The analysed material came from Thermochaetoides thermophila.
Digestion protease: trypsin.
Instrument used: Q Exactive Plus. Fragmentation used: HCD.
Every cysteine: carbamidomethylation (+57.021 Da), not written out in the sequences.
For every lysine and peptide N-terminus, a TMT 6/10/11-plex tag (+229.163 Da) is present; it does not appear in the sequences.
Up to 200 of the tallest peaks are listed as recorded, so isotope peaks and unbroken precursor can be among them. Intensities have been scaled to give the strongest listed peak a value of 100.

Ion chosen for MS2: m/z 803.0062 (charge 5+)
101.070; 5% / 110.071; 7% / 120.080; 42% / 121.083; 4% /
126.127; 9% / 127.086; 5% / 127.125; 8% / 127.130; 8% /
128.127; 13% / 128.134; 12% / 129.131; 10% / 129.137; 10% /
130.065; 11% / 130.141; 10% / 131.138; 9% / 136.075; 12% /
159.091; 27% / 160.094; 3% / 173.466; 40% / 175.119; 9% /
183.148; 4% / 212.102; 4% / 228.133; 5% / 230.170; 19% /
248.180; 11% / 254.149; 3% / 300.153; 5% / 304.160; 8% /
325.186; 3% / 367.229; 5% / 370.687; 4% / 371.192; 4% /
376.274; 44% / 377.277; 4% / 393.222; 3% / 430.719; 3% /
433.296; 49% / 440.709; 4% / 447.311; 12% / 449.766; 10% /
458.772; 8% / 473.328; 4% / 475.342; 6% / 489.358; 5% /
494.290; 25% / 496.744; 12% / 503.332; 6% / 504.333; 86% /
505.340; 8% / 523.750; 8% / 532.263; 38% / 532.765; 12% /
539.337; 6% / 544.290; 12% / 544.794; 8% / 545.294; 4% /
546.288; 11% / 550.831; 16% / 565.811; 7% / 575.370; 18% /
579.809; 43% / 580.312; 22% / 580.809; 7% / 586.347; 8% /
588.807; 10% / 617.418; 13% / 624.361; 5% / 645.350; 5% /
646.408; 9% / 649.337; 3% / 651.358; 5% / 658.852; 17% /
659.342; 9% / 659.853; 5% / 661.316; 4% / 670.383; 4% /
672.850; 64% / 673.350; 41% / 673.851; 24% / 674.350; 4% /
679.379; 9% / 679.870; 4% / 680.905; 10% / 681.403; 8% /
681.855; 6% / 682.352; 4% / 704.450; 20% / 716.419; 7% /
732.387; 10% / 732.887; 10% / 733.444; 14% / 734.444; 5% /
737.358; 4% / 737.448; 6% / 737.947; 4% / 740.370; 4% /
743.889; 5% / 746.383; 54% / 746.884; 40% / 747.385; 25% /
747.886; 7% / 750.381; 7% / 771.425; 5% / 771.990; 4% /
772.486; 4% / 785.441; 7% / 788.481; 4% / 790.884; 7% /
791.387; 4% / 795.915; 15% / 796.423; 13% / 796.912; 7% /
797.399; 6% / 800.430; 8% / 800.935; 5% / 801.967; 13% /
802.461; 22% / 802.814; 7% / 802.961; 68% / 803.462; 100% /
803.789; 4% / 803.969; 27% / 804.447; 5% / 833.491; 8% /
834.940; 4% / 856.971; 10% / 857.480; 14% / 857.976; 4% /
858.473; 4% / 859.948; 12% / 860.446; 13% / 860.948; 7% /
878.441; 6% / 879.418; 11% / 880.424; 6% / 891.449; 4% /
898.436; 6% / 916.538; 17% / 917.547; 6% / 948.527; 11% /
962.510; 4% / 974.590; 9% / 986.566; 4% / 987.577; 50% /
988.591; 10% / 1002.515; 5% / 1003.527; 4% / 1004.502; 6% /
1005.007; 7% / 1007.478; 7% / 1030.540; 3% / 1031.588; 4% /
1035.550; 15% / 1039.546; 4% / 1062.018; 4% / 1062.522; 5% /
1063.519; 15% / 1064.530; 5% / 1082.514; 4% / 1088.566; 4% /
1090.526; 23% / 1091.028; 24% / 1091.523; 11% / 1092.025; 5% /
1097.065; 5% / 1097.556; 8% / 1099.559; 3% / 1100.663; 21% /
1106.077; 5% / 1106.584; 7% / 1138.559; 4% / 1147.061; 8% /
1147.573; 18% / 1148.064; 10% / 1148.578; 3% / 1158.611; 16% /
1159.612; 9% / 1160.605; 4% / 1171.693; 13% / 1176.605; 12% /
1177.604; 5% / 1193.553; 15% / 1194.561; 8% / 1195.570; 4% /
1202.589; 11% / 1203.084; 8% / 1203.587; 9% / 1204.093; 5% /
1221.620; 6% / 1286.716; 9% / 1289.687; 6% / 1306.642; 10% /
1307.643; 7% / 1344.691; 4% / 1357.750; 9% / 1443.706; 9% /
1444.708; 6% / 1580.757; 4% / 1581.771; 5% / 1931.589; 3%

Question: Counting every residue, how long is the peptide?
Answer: Length: 32 residues.

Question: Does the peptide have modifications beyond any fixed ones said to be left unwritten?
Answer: No reportable modification.

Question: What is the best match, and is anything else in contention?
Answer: REVMEGVGAWFVQIGDLNTVHHLWQFADLEER
P(correct): 0.99

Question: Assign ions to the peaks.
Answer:
101.07,imm(Q)
110.07,imm(H)
120.08,imm(F)
121.08,imm(F) isotope
126.13,reporter
127.13,reporter
127.13,reporter
128.13,reporter
128.13,reporter
129.13,reporter
129.14,reporter
130.14,reporter
131.14,reporter
159.09,imm(W)
160.09,imm(W) isotope
175.12,y1
228.13,int(VGA)
230.17,cleaved tag
300.15,int(ADL)
304.16,y2
544.29,b8 2+
544.79,b8 2+ isotope
545.29,b8 2+ 2nd isotope
546.29,y4
579.81,b9 2+
580.31,b9 2+ isotope
580.81,b9 2+ 2nd isotope
661.32,y5
672.85,b10 2+
673.35,b10 2+ isotope
673.85,b10 2+ 2nd isotope
674.35,b10 2+ 3rd isotope
746.38,b11 2+
746.88,b11 2+ isotope
747.39,b11 2+ 2nd isotope
747.89,b11 2+ 3rd isotope
790.88,y12 2+
791.39,y12 2+ isotope
795.92,b12 2+
796.42,b12 2+ isotope
859.95,b13 2+
860.45,b13 2+ isotope
860.95,b13 2+ 2nd isotope
879.42,y7
880.42,y7 isotope
1002.52,b16 2+
1004.50,y16 2+
1005.01,y16 2+ isotope
1007.48,y8
1062.02,y17 2+
1062.52,y17 2+ isotope
1090.53,y18 2+
1091.03,y18 2+ isotope
1091.52,y18 2+ 2nd isotope
1092.03,y18 2+ 3rd isotope
1138.56,y19-NH3 2+
1147.06,y19 2+
1158.61,b9
1159.61,b9 isotope
1193.55,y9
1194.56,y9 isotope
1195.57,y9 2nd isotope
1202.59,y20-NH3 2+
1203.08,y20-NH3 2+ isotope
1203.59,y20-NH3 2+ 2nd isotope
1204.09,y20-NH3 2+ 3rd isotope
1306.64,y10
1307.64,y10 isotope
1344.69,b10
1443.71,y11
1444.71,y11 isotope
1580.76,y12
1581.77,y12 isotope